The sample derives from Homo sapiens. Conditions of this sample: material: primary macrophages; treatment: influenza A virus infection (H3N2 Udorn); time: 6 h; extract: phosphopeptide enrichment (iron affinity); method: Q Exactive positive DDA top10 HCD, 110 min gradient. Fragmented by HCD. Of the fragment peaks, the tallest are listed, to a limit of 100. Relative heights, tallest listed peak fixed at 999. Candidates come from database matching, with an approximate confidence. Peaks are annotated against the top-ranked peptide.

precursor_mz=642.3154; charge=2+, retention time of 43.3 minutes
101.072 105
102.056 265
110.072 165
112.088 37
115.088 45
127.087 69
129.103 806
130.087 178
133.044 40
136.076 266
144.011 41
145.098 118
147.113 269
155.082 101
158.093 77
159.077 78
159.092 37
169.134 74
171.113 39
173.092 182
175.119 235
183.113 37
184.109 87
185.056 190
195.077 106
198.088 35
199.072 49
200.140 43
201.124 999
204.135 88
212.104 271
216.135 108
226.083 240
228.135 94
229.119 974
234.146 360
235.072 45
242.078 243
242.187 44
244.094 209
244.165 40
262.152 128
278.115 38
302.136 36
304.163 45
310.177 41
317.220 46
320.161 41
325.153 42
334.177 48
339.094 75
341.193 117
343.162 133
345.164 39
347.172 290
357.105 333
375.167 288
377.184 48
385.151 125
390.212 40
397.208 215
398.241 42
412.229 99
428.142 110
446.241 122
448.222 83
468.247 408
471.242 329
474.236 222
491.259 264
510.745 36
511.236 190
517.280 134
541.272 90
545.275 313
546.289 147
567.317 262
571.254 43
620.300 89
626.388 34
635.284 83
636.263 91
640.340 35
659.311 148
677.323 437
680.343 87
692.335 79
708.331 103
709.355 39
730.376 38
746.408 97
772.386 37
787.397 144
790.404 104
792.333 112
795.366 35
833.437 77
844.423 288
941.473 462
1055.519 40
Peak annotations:
102.056,immonium E
129.103,y1-H2O
130.087,y1-NH3
136.076,immonium Y
147.113,y1
201.124,a2
212.104,int PGG
216.135,y2-H2O
229.119,b2
234.146,y2
278.115,int GGY
320.161,int GYV
325.153,b3-H2O
334.177,int YVA
343.162,b3
375.167,int PGGY
377.184,int GGYV
397.208,y3
468.247,y4
471.242,y9++
474.236,int PGGYV
545.275,int PGGYVA
567.317,y5
730.376,y6
787.397,y7
844.423,y8
941.473,y9
1055.519,y10
Call: VENPGGYVAYSK - 99%
PTMs: none; Intensity explained: 52%; Bond coverage: 10 of 11; Protein: Transferrin receptor protein 1 (TFRC, P02786); Taxon: Homo sapiens; Measured neutral mass: 1282.616 Da; Residues whose order the peaks leave open: V1-E2